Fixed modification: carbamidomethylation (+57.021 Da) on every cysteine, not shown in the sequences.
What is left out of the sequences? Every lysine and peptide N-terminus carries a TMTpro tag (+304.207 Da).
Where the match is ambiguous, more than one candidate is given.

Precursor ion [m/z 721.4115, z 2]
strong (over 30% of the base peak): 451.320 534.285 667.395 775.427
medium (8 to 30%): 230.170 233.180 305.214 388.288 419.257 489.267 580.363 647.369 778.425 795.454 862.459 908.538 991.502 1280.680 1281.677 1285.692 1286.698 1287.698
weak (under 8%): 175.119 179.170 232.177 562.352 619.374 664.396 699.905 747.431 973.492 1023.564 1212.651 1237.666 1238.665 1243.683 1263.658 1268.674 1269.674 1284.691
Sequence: NDIQSEK
Estimated probability: 0.99
Competing matches: none close
Modified residues: only the fixed ones; Elemental formula: C49[13C]14H106N12[15N]4O21; Monoisotopic mass: 1440.8070 Da; Matched intensity: 65%; From protein: Transient receptor potential cation channel subfamily M member 3 (Trpm3, A0A8I6ALW5); Protein's organism: Rattus norvegicus; Measured neutral mass: 1440.808 Da
Fragment matches:
tag ion: 305.214
b1: 419.257
y1: 451.320
b2: 534.285
y2-H2O: 562.352
y2: 580.363
a3: 619.374
b3: 647.369
y3: 667.395
a4: 747.431
b4: 775.427
y4-NH3: 778.425
y4: 795.454
b5: 862.459
y5: 908.538
b6-H2O: 973.492
b6: 991.502
y6: 1023.564

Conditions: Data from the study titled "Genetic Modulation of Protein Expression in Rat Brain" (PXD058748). Source organism: Rattus norvegicus. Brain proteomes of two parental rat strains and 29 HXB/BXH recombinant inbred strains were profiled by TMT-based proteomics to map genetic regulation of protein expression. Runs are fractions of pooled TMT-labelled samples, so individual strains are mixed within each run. Recorded for this sample: material: whole brain. The enzyme used for digestion was trypsin. Measured on Orbitrap Fusion (HCD).